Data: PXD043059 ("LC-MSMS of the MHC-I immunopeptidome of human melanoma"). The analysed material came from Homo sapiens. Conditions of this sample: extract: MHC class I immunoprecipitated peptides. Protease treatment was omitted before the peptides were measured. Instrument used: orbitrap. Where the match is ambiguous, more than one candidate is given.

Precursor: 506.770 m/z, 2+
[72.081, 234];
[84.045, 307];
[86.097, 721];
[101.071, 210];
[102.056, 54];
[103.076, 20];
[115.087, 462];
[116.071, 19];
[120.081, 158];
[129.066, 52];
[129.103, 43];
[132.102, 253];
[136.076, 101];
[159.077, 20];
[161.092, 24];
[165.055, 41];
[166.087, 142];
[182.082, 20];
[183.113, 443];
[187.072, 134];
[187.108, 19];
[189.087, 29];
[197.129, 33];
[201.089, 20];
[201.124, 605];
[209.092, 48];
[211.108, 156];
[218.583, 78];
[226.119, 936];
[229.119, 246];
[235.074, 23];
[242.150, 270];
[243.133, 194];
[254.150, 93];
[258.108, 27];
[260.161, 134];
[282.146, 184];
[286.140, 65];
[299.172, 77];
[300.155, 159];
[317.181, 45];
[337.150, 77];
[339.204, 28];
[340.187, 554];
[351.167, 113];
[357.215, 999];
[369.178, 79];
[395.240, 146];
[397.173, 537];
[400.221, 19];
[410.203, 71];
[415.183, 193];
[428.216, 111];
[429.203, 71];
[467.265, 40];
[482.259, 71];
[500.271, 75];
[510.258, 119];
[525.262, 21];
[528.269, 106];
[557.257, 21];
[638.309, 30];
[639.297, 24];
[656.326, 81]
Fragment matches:
- 132.102: y1 +L
- 260.161: y2 +Q
- 357.215: y3 +P
- 229.119: b2 +EV
- 300.155: b3 +A
- 415.183: b4 +D
- 528.269: b5 +L
- 656.326: b6 +Q
- 242.150: y2-H2O
- 243.133: y2-NH3
- 339.204: y3-H2O
- 340.187: y3-NH3
- 467.265: y4-H2O
- 211.108: b2-H2O
- 282.146: b3-H2O
- 397.173: b4-H2O
- 510.258: b5-H2O
- 638.309: b6-H2O
- 639.297: b6-NH3
- 102.056: a1
- 201.124: a2
- 500.271: a5
- 159.077: int AD-CO
- 187.072: int AD
- 226.119: int QP
- 286.140: int VAD
- 428.216: int ADLQ
- 72.081: immonium V
- 84.045: immonium E-H2O
- 86.097: immonium L/I
- 101.071: immonium Q
Putative peptide: EVADLQPQL (firm)
Molecular formula: C44H73N11O16
Monoisotopic mass: 1011.5237 Da
Matched intensity: 74%
Backbone bonds with an ion: 7 of 8
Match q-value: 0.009
Protein match: Cytochrome b-c1 complex subunit 2, mitochondrial (UQCRC2, P22695)
Organism: Homo sapiens
Measured neutral mass: 1011.525 Da
Residues whose order the peaks leave open: E1-V2